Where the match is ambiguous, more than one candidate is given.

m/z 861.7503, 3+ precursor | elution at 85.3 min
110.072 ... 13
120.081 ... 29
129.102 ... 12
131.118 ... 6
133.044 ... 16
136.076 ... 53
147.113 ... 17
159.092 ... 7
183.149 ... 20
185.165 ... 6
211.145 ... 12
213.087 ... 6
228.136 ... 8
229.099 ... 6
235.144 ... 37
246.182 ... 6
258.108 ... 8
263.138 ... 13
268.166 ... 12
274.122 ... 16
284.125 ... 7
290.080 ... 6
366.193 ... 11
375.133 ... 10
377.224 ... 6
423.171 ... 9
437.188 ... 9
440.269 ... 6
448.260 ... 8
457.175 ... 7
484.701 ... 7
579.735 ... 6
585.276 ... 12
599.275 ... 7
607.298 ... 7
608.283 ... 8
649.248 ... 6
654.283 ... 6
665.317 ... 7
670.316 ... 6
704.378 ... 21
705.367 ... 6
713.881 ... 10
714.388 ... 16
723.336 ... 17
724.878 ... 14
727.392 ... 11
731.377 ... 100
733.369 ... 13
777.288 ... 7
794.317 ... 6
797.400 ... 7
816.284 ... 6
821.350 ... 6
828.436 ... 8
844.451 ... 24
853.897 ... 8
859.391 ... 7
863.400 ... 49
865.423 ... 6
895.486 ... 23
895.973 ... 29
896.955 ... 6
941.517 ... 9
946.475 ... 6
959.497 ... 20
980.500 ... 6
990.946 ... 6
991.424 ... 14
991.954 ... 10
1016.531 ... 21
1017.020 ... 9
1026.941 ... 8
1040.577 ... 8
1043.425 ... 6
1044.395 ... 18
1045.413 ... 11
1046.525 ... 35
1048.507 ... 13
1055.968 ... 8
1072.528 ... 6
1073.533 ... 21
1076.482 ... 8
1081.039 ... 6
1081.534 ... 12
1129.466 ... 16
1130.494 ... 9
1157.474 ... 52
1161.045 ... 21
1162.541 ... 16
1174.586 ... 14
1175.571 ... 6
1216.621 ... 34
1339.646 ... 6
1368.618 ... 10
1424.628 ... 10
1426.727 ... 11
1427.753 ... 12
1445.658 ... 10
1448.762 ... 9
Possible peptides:
- VYC[Carbamidomethyl]ENQPMLPIGLSDIPGEAMVK plus a sodium ion in place of a proton (+21.982 Da), site not determined [good]
Neutral mass: 2582.229 Da
Peak identities: y1 at 147.113 | y2 at 246.182 | y3 at 377.224 | y4 at 448.260 | y7 at 731.377 | y7(2+) at 366.193 | y8 at 844.451 | y9 at 959.497 | y10 at 1046.525 | y12 at 1216.621 | y14(2+) at 713.881 | y20(2+) at 1081.039 | y21(2+) at 1161.045 | b2 at 263.138 | b3 at 423.171 | b6 at 816.284 | b8 at 1044.395 | b9 at 1157.474 | b12 at 1424.628 | y1-H2O at 129.102 | y14-NH3(2+) at 705.367 | y20-NH3(2+) at 1072.528 | a2 at 235.144 | int GEA at 258.108 | int PIG at 268.166 | int PGE at 284.125 | int PGEAMV at 585.276 | imm(C(cam)) at 133.044 | imm(Y) at 136.076 | y14(2+) 13C at 714.388 | y20(2+) 13C at 1081.534

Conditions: This one is from Mus musculus. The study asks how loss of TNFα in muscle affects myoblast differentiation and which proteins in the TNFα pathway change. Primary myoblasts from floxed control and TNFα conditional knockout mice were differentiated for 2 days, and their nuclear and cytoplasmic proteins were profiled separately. Nuclear/cytoplasmic protein kit extraction, sonication, acetone precipitation, trypsin digestion, DTT/IAA; nanoLC (EASY-nLC 1200, 25 cm C18, 90 min gradient) on Orbitrap Exploris 480 with FAIMS (-45/-65 V), DDA top-25 HCD. The sample: material: primary myoblasts; genotype: floxed control (Tnf flox); time: 2 days differentiation; extract: nuclear protein fraction. Proteins were cut into peptides with trypsin. Acquired on Orbitrap Exploris 480 with HCD.